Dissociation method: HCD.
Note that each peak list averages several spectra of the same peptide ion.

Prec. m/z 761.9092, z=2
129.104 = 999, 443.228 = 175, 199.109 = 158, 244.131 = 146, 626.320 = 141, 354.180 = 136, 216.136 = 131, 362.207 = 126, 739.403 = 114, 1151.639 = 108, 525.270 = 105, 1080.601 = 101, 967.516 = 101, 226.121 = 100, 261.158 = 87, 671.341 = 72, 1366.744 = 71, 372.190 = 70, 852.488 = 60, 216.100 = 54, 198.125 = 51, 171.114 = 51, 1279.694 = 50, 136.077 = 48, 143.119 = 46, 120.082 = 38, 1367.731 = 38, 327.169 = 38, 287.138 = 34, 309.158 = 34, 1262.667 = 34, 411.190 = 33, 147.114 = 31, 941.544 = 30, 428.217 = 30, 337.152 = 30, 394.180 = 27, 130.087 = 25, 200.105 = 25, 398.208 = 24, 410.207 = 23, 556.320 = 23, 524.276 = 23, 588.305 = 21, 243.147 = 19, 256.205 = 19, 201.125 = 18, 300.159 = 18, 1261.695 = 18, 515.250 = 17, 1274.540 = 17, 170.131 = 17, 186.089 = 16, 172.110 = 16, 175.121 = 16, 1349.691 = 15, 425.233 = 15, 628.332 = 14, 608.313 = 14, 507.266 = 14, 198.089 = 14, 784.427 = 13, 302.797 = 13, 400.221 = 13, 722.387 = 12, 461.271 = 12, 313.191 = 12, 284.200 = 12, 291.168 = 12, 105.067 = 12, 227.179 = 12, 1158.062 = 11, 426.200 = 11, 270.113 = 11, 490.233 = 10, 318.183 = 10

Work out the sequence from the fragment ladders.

Precursor m/z 761.9092 at 2+ works out to 1521.804 Da neutral mass.

Beginning at water plus a proton (19.018), read the y ions from the C-terminus:
y1 147.114: +128.096 = K
y2 261.158: +114.044 = N
y3 362.207: +101.049 = T
y4 525.270: +163.063 = Y
y5 626.320: +101.050 = T
y6 739.403: +113.083 = L/I
y7 852.488: +113.085 = L/I
y8 967.516: +115.028 = D
y9 1080.601: +113.085 = L/I
y10 1151.639: +71.038 = A
y11 1279.694: +128.055 = Q
What is left from the last y ion to MH+: 243.12 = a gap consistent with D + K, or G + W, or R + S

Beginning at a proton (1.007), read the b ions from the N-terminus:
b2 244.131: +243.124 = a gap consistent with D + K, or R + S
b3 372.190: +128.059 = Q
b4 443.228: +71.038 = A
b6 671.341: +228.113 = a gap consistent with D + L/I, or E + V, or M + P
b7 784.427: +113.086 = L/I
b(n) 1262.667: +478.240 = a gap (residues unknown)
MH+ minus water minus the last b ion: 242.13 = a gap consistent with E + L/I, or K + N

Putting the steps together: (243.124 Da)QALDLLTYTNK. This is not a full sequence. L = Leu or Ile.

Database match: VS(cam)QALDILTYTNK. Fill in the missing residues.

243.124: VS(cam), 243.122 by calculation
The whole peptide comes to 1521.804 Da, against 1521.804 measured.

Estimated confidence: very strong, 99%
Peak assignments: y1-H2O+ (129.10), b4+ (443.23), b2+ (244.13), y5+ (626.32), b3-H2O+ (354.18), a2+ (216.14), y3+ (362.21), y6+ (739.40), y10+ (1151.64), y4+ (525.27), y9+ (1080.60), y8+ (967.52), b2-H2O+ (226.12), y2+ (261.16), b6+ (671.34), b3+ (372.19), y7+ (852.49), internal-TN (216.10), y11+ (1279.69), imm. Y (136.08), b11+ (1262.67), y1+ (147.11), internal-QALD (428.22), y1-NH3+ (130.09), internal-QA (200.11), y2-H2O+ (243.15), internal-ALD (300.16), y11-H2O+ (1261.70), internal-QA-CO (172.11), y5-H2O+ (608.31), y4-H2O+ (507.27), internal-TN-H2O (198.09), b7+ (784.43), internal-QAL (313.19), internal-IL (227.18), b4-NH3+ (426.20)